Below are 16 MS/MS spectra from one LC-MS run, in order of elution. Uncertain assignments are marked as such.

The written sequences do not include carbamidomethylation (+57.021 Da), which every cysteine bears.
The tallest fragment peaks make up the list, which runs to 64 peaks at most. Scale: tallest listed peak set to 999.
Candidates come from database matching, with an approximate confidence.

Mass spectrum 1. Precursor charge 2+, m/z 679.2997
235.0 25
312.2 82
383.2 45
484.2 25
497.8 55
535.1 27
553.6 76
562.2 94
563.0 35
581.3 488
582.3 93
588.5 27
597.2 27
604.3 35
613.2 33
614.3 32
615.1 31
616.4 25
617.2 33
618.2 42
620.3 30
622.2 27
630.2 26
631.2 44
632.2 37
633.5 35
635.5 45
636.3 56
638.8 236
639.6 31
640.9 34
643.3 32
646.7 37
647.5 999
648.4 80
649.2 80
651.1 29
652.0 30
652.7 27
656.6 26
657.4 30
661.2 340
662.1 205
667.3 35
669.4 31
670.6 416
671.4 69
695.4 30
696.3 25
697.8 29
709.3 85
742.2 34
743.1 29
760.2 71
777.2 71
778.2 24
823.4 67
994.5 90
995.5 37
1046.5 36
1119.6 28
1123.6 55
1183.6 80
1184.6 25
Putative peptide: SM(ox)EGNNQPTAHR (99%)
Bond coverage: 9 of 11; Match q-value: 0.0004
Explained peaks: 235.0 [b2]; 312.2 [y2]; 383.2 [y3]; 484.2 [y4]; 497.8 [y9^2+]; 562.2 [y10^2+]; 581.3 [y5]; 582.3 [y5 M+1]; 631.2 [b6-H2O]; 670.6 [precursor-H2O^2+]; 709.3 [y6]; 760.2 [b7-NH3]; 777.2 [b7]; 778.2 [b7 M+1]; 823.4 [y7]; 994.5 [y9]; 995.5 [y9 M+1]; 1046.5 [b10]; 1123.6 [y10]; 1183.6 [b11]; 1184.6 [b11 M+1]

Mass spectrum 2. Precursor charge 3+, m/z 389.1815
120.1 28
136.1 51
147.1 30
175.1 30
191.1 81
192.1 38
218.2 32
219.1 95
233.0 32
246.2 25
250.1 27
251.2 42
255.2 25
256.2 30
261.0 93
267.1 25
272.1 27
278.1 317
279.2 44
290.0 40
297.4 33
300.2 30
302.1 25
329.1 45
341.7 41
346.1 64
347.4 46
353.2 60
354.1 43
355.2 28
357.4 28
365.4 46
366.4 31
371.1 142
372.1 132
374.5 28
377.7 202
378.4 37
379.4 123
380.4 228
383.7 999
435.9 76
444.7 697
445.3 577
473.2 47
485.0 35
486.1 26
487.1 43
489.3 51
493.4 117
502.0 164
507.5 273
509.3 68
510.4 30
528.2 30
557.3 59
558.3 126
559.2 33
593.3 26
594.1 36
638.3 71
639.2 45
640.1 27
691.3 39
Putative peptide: M(diox)NLHEYQAK (90%)
Bond coverage: 7 of 8; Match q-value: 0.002
Explained peaks: 147.1 [y1]; 218.2 [y2]; 261.0 [b2-NH3]; 278.1 [b2]; 346.1 [y3]; 379.4 [y6-H2O^2+]; 444.7 [y7^2+]; 502.0 [y8^2+]; 509.3 [y4]; 528.2 [b4]; 638.3 [y5]

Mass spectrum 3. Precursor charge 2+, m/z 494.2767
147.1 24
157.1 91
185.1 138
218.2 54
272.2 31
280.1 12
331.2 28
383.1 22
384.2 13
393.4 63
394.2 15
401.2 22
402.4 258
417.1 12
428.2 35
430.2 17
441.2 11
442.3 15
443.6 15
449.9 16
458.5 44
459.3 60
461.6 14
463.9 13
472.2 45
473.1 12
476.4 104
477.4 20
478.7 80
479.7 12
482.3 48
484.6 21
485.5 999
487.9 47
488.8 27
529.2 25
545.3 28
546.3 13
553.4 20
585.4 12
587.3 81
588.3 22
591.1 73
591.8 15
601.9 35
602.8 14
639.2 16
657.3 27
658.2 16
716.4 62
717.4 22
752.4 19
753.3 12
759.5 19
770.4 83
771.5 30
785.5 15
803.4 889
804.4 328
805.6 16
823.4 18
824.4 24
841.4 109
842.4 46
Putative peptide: ALSEQQLAK (99%)
Bond coverage: 7 of 8; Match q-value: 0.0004
Explained peaks: 147.1 [y1]; 157.1 [a2]; 185.1 [b2]; 218.2 [y2]; 272.2 [b3]; 331.2 [y3]; 383.1 [b4-H2O]; 401.2 [b4]; 402.4 [y7^2+]; 459.3 [y4]; 485.5 [precursor-H2O^2+]; 529.2 [b5]; 587.3 [y5]; 588.3 [y5 M+1]; 657.3 [b6]; 716.4 [y6]; 717.4 [y6 M+1]; 770.4 [b7]; 771.5 [b7 M+1]; 803.4 [y7]; 804.4 [y7 M+1]; 824.4 [b8-NH3]; 841.4 [b8]; 842.4 [b8 M+1]

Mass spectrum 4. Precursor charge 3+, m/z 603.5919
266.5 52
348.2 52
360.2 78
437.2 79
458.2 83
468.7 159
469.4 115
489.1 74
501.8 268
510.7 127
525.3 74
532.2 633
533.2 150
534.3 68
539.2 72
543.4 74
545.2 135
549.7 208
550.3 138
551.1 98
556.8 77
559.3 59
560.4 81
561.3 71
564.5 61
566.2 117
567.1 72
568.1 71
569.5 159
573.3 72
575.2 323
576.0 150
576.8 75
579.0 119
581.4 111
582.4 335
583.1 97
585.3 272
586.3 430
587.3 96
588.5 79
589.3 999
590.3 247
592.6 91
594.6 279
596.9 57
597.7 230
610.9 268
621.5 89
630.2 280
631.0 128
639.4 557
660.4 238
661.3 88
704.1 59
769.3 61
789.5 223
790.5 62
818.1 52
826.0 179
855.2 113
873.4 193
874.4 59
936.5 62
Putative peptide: no reliable match

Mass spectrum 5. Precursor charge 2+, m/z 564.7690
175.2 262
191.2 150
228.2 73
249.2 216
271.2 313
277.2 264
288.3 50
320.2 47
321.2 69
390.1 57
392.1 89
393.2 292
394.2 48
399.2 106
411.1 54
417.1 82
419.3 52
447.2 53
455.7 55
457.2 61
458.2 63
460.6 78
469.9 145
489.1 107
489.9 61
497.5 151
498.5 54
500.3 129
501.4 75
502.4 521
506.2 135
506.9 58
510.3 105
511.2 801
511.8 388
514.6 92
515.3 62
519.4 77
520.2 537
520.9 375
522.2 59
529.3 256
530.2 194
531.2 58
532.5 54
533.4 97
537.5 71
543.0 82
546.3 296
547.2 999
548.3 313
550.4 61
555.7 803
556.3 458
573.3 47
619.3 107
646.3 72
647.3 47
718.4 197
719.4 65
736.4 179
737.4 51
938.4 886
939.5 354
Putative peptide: TPGHPEVGYTA (99%)
Bond coverage: 5 of 10; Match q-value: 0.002
Explained peaks: 191.2 [y2]; 228.2 [a3]; 393.2 [b4]; 411.1 [y4]; 469.9 [b9^2+]; 510.3 [y5]; 520.2 [b10^2+]; 555.7 [precursor-H2O^2+]; 619.3 [b6]; 718.4 [b7]; 719.4 [b7 M+1]; 736.4 [y7]; 737.4 [y7 M+1]; 938.4 [b9]; 939.5 [b9 M+1]

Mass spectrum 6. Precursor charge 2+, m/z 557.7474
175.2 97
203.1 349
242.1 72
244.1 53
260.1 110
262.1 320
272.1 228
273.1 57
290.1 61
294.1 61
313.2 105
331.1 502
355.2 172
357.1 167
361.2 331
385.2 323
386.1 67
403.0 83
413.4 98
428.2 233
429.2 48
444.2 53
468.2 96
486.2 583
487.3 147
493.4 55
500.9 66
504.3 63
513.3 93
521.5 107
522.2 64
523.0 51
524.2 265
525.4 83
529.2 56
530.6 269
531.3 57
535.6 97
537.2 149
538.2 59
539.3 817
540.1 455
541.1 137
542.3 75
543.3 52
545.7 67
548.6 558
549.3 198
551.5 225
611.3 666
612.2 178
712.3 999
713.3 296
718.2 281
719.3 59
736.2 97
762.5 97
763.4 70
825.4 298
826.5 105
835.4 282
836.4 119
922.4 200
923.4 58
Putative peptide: ECITSM(diox)VSR (90%)
Bond coverage: 7 of 8; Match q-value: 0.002
Explained peaks: 175.2 [y1]; 244.1 [y2-H2O]; 262.1 [y2 or a2]; 272.1 [b2-H2O]; 290.1 [b2]; 361.2 [y3]; 385.2 [b3-H2O]; 403.0 [b3]; 413.4 [y7^2+]; 486.2 [b4-H2O]; 487.3 [b4-H2O M+1]; 493.4 [y8^2+]; 504.3 [b4]; 524.2 [y4]; 525.4 [y4 M+1]; 548.6 [precursor-H2O^2+]; 611.3 [y5]; 612.2 [y5 M+1]; 712.3 [y6]; 713.3 [y6 M+1]; 736.2 [b6-H2O]; 825.4 [y7]; 826.5 [y7 M+1]; 835.4 [b7-H2O]; 836.4 [b7-H2O M+1]; 922.4 [b8-H2O]; 923.4 [b8-H2O M+1]

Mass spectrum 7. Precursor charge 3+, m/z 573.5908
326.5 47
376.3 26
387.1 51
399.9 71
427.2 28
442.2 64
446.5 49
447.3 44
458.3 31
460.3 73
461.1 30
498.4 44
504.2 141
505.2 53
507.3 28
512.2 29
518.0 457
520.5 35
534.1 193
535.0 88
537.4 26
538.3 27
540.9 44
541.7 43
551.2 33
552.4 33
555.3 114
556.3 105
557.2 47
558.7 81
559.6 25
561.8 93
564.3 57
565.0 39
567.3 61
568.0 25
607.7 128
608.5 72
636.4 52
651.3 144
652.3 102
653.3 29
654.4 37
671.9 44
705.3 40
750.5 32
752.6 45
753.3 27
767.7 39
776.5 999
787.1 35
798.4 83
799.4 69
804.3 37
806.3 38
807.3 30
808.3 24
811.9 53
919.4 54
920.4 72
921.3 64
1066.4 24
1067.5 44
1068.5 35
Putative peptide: TAAQDGDM(ox)IFFGADNK via the M+2 peak (90%)
Bond coverage: 5 of 15; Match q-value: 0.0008
Explained peaks: 376.3 [y3]; 504.2 [y5]; 505.2 [y5 M+1]; 534.1 [b10^2+]; 607.7 [b11^2+]; 651.3 [y6]; 798.4 [y7]; 806.3 [b8]; 919.4 [b9]; 1066.4 [b10]

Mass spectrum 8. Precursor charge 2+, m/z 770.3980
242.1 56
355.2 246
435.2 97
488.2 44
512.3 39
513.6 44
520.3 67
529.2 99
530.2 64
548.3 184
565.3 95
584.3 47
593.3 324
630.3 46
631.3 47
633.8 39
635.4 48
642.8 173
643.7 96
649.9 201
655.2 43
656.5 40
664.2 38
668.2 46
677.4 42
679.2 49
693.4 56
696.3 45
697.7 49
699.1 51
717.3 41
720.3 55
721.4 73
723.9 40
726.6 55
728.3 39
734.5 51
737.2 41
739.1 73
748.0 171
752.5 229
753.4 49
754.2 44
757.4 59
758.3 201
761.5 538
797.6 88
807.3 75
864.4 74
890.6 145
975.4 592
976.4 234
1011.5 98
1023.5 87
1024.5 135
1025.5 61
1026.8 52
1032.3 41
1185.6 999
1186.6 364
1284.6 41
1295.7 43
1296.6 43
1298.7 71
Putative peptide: QLLPLPASDDDDLK (80%)
Explained peaks: 242.1 [b2]; 355.2 [b3]; 435.2 [b4-NH3]; 488.2 [y9^2+]; 548.3 [b5-NH3]; 565.3 [b5]; 593.3 [y11^2+]; 649.9 [y12^2+]; 720.3 [y6]; 761.5 [precursor-H2O^2+]; 807.3 [y7]; 975.4 [y9]; 976.4 [y9 M+1]; 1185.6 [y11]; 1186.6 [y11 M+1]; 1298.7 [y12]

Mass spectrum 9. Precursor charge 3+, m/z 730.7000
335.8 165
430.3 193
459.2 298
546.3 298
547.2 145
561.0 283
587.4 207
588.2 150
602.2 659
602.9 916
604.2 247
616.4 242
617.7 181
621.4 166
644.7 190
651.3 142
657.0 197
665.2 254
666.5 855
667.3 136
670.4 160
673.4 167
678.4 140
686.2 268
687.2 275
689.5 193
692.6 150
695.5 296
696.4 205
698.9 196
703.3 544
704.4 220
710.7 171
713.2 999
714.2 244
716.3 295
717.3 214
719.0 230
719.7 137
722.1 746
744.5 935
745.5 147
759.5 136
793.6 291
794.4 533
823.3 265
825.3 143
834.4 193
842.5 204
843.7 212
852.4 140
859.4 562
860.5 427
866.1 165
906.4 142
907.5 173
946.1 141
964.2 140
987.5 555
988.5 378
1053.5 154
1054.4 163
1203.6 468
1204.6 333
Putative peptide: NM(diox)VGAVVGVQPFGGEGLSGTGPK (35%)
Explained peaks: 459.2 [y5]; 546.3 [y6]; 547.2 [y6 M+1]; 602.2 [y13^2+]; 604.2 [b6]; 616.4 [b12^2+]; 666.5 [y14^2+]; 673.4 [b14^2+]; 703.3 [b7]; 704.4 [b7 M+1]; 716.3 [y8]; 744.5 [y16^2+]; 843.7 [y18^2+]; 859.4 [b9]; 907.5 [y20^2+]; 987.5 [b10]; 988.5 [b10 M+1]; 1203.6 [y13]; 1204.6 [y13 M+1]

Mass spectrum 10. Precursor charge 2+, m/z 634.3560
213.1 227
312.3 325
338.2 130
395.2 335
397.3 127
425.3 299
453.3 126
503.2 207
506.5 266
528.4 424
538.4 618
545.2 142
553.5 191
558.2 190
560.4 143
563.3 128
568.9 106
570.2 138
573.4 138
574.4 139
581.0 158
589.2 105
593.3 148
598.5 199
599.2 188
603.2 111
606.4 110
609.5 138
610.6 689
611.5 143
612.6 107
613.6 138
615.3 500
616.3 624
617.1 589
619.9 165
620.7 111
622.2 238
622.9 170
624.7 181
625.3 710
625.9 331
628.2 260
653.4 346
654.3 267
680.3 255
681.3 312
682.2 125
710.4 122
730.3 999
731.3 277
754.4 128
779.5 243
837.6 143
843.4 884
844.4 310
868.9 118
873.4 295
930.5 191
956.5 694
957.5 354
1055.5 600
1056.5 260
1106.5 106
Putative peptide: VLVILDGYGYR (99%)
Bond coverage: 8 of 10; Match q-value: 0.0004
Explained peaks: 213.1 [b2]; 312.3 [b3]; 338.2 [y2]; 395.2 [y3]; 397.3 [a4]; 425.3 [b4]; 528.4 [y9^2+]; 538.4 [b5]; 558.2 [y4]; 615.3 [y5]; 625.3 [precursor-H2O^2+]; 653.4 [b6]; 710.4 [b7]; 730.3 [y6]; 731.3 [y6 M+1]; 843.4 [y7]; 844.4 [y7 M+1]; 873.4 [b8]; 930.5 [b9]; 956.5 [y8]; 957.5 [y8 M+1]; 1055.5 [y9]; 1056.5 [y9 M+1]

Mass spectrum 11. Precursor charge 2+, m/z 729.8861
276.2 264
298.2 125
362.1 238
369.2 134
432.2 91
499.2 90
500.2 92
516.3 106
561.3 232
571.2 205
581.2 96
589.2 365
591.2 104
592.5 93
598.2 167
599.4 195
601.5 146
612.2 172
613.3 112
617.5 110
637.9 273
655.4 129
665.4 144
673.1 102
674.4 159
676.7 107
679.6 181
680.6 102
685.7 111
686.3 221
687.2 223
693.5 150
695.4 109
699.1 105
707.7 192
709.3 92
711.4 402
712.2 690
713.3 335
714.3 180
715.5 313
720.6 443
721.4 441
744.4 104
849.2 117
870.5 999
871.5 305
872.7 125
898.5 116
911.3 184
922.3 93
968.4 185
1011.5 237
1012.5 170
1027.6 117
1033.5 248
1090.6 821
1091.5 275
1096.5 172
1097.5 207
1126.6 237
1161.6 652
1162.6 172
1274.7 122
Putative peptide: SPIAGM(diox)PVLEVWK (90%)
Bond coverage: 10 of 12; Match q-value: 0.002
Explained peaks: 298.2 [b3]; 369.2 [b4]; 432.2 [y3]; 561.3 [y4]; 571.2 [b6-H2O]; 589.2 [b6]; 637.9 [y11^2+]; 674.4 [y5]; 686.3 [b7]; 720.6 [precursor-H2O^2+]; 870.5 [y7]; 871.5 [y7 M+1]; 898.5 [b9]; 1027.6 [b10]; 1033.5 [y8]; 1090.6 [y9]; 1091.5 [y9 M+1]; 1126.6 [b11]; 1161.6 [y10]; 1162.6 [y10 M+1]; 1274.7 [y11]

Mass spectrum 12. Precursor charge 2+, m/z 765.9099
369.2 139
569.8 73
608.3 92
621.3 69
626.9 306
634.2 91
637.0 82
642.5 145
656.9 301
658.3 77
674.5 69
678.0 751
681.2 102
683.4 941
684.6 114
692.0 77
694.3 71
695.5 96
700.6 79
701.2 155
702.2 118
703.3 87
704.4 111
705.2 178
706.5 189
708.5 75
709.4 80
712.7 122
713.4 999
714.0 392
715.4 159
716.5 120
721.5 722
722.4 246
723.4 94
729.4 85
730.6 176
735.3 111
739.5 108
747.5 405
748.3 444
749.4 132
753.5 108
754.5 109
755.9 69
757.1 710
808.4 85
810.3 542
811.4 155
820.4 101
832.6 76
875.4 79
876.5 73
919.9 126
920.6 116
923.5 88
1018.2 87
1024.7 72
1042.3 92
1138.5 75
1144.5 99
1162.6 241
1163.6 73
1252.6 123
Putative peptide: AAILPAAISFEQAAAS (80%)
Explained peaks: 369.2 [b4]; 608.3 [b7]; 721.5 [b8]; 722.4 [b8 M+1]; 757.1 [precursor-H2O^2+]; 808.4 [b9]; 810.3 [y8]; 811.4 [y8 M+1]; 923.5 [y9]; 1144.5 [y12-H2O]; 1162.6 [y12]; 1163.6 [y12 M+1]

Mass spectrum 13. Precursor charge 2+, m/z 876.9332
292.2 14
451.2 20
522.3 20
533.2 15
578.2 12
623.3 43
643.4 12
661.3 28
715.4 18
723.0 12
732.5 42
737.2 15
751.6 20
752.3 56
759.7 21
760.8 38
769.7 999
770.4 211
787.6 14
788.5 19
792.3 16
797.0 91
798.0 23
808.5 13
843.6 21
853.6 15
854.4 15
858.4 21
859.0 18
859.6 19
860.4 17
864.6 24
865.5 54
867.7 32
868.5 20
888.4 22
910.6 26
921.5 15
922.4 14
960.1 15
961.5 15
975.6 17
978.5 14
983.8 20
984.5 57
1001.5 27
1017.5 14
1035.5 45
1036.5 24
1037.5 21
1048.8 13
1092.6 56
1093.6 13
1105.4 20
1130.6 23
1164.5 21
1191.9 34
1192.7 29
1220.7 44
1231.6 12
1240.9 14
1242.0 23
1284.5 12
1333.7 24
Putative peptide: M(diox)QQLQNIIETAFER (90%)
Bond coverage: 8 of 13; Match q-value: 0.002
Explained peaks: 451.2 [y3]; 522.3 [y4]; 623.3 [y5]; 661.3 [b5]; 752.3 [y6]; 865.5 [y7]; 888.4 [b7]; 984.5 [b8-NH3]; 1001.5 [b8]; 1092.6 [y9]; 1093.6 [y9 M+1]; 1130.6 [b9]; 1220.7 [y10]; 1231.6 [b10]; 1333.7 [y11]

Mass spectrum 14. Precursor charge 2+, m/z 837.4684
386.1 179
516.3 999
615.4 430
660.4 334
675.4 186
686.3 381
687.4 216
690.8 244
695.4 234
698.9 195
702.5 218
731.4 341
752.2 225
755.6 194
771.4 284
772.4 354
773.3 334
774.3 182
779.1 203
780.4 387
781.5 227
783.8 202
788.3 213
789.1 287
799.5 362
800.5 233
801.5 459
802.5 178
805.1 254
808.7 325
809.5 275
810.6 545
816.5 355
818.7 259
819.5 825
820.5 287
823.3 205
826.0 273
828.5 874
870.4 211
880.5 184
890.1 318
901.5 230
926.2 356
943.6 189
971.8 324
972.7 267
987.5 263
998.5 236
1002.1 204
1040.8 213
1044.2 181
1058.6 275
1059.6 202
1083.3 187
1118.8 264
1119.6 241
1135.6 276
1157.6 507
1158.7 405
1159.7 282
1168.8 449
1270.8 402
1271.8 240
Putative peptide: AGIAEIM(ox)TALAVLQQK via the M+1 peak (99%)
Bond coverage: 8 of 15; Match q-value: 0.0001
Explained peaks: 516.3 [y4]; 615.4 [y5]; 686.3 [y6]; 687.4 [y6 M+1]; 702.5 [b7]; 799.5 [y7]; 800.5 [y7 M+1]; 801.5 [y15^2+]; 870.4 [y8]; 987.5 [b10]; 1058.6 [b11]; 1059.6 [b11 M+1]; 1157.6 [b12]; 1158.7 [b12 M+1]; 1270.8 [b13]; 1271.8 [b13 M+1]

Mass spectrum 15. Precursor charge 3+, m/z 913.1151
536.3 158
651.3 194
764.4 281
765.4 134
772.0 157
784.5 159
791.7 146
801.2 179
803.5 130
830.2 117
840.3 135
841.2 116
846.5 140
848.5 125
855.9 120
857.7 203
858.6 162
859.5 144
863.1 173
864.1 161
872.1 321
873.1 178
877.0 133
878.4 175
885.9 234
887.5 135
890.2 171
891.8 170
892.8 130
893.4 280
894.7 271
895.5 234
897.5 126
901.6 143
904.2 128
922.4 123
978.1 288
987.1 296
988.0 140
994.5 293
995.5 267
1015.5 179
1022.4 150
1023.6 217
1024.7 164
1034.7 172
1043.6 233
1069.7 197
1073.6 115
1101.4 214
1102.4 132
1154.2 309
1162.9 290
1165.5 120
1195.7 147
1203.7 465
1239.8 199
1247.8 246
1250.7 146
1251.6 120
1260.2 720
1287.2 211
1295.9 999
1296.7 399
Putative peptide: NQGLFFPHDLPEFSLTEIDEM(ox)LK via the M+1 peak (99%)
Bond coverage: 11 of 22; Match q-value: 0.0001
Explained peaks: 536.3 [y4]; 651.3 [y5]; 764.4 [y6]; 765.4 [y6 M+1]; 772.0 [b13^2+]; 784.5 [y13^2+]; 872.1 [b15^2+]; 893.4 [y7]; 922.4 [b16^2+]; 987.1 [b17^2+]; 994.5 [y8]; 1015.5 [y17^2+]; 1043.6 [b18^2+]; 1165.5 [b20^2+]; 1247.8 [y21^2+]; 1295.9 [b22^2+]

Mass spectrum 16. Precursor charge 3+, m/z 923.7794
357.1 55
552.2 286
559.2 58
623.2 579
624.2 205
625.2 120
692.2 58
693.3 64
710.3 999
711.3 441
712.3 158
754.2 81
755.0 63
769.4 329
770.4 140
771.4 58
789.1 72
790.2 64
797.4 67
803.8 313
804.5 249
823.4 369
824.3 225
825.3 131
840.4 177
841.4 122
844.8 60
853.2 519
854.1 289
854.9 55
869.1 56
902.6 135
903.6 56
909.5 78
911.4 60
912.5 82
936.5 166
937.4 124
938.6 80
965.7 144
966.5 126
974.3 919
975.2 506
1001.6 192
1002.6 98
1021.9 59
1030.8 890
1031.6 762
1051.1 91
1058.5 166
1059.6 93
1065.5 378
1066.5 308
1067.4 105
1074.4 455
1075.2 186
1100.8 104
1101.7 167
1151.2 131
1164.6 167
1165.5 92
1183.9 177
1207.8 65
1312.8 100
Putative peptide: DQIIEAVAAMSVM(diox)DVVELISAM(ox)EEK (55%); else DQIIEAVAAM(diox)SVMDVVELISAM(ox)EEK (35%)
Explained peaks under the best match: 357.1 [b3]; 552.2 [y4]; 623.2 [y5]; 624.2 [y5 M+1]; 692.2 [y6-H2O]; 693.3 [y6-NH3]; 710.3 [y6]; 711.3 [y6 M+1]; 754.2 [b14^2+]; 769.4 [b7]; 770.4 [b7 M+1]; 803.8 [b15^2+]; 823.4 [y7]; 824.3 [y7 M+1]; 840.4 [b8]; 841.4 [b8 M+1]; 853.2 [b16^2+]; 911.4 [b9]; 936.5 [y8]; 937.4 [y8 M+1]; 965.7 [y17^2+]; 974.3 [b18^2+]; 1030.8 [b19^2+]; 1065.5 [y9]; 1066.5 [y9 M+1]; 1074.4 [b20^2+]; 1164.6 [y10]; 1165.5 [y10 M+1]

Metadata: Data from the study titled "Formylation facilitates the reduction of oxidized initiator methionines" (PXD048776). Organism(s): Escherichia coli. Conditions of this sample: method: C18 nanoLC, Orbitrap Fusion Lumos, positive mode, DDA CID. Digestion: trypsin. Which fragmentation method? CID. Fragment m/z values are accurate only to about 0.5.